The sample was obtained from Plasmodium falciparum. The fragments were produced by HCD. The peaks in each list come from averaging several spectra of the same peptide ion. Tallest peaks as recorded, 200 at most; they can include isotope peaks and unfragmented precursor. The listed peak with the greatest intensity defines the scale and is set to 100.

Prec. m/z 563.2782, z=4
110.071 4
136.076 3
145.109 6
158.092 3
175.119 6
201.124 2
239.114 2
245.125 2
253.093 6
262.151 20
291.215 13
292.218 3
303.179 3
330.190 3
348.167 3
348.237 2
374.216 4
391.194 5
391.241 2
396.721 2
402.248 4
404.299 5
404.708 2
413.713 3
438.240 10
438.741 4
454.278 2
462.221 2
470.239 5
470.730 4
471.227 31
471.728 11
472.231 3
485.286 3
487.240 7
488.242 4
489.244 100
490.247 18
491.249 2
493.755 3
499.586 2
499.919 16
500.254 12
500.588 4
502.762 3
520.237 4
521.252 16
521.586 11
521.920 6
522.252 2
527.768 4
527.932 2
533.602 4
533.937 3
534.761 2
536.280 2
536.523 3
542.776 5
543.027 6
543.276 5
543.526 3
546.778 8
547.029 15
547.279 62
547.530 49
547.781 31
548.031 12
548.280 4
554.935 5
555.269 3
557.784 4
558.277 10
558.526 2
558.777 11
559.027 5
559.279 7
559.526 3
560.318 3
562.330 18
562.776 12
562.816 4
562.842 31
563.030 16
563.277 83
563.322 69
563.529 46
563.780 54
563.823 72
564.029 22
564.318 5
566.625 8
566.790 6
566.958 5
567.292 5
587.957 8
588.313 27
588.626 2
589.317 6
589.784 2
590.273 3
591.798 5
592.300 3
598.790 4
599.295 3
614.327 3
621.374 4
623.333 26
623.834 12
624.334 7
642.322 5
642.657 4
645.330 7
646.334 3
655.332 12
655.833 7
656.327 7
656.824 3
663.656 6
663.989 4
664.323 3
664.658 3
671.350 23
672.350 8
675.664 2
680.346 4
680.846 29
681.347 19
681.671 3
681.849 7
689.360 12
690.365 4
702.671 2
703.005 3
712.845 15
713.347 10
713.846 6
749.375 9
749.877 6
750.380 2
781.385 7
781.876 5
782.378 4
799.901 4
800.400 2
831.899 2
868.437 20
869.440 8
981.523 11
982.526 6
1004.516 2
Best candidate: (+144.10)-GTADVTHDLQEM(+15.99)K(+144.10)EESR
Est. probability: 99%
Modified residues: an iTRAQ 4-plex tag on the N-terminus, oxidation on M12 and an iTRAQ 4-plex tag on K13
Calculated monoisotopic mass: 2249.0838 Da
Bond coverage: 15 of 16
Residues whose order the peaks leave open: G1-T2
Peak annotations:
b4 489.244
precursor^4 563.277
precursor-64^4 547.279
precursor^4 13C2 563.780
precursor-64^4 13C 547.530
precursor^4 13C 563.529
b8^2 471.227
precursor-64^4 13C2 547.781
y10-64^2 680.846
b5 588.313
y9-64^2 623.333
b6-18 671.350
precursor^4 13C3 564.029
y2 262.151
y10-64^2 13C 681.347
b4 13C 490.247
y11^3 521.252
y10^2 712.845
b6 689.360
y9^2 655.332
y9-64^2 13C 623.834
precursor-64^4 13C3 548.031
b8^2 13C 471.728
precursor-18^4 558.777
y11^3 13C 521.586
y10^2 13C 713.347
y6-64^2 438.240
b6-18 13C 672.350
y13^3 587.957
y9^2 13C 655.833
y10-64^2 13C2 681.849
y9-64^2 13C2 624.334
y9^2 13C2 656.327
precursor-17^4 13C 559.279
b5 13C 589.317
y10^2 13C2 713.846
y8-64^2 566.790
int(HD) 253.093
b15^3 663.656
y11^3 13C2 521.920
y1 175.119
cleaved tag 145.109
y8-64^2 13C 567.292
y12^3 554.935
precursor-17^4 559.027
b10^2 591.798
y3 391.194
y6^2 470.239
b3 374.216
y8^2 598.790
b9^2 527.768
y6-64^2 13C 438.741
Imm-H 110.071
int(K(+144.10)E) 402.248
y4 520.237
b15^3 13C 663.989
b6 13C 690.365
y12-64^2 799.901
y1-17 158.092
y8-17^2 590.273
y12^3 13C 555.269
precursor-17^4 13C2 559.526
b8^2 13C2 472.231
a5 560.318
y9^2 13C3 656.824
y7-64^2 502.762
b7^2 413.713
b2 303.179
b15^3 13C3 664.658
b10^2 13C 592.300
y8^2 13C 599.295
b15^3 13C2 664.323
b4 13C2 491.249
y11^3 13C3 522.252
y12-64^2 13C 800.400
y7^2 534.761
b8-18^2 462.221
y7-64 1004.516
b7-18^2 404.708
y2-17 245.125
y12^2 831.899
int(TH) 239.114
y5^2 396.721
int(VT) 201.124
y8-18^2 589.784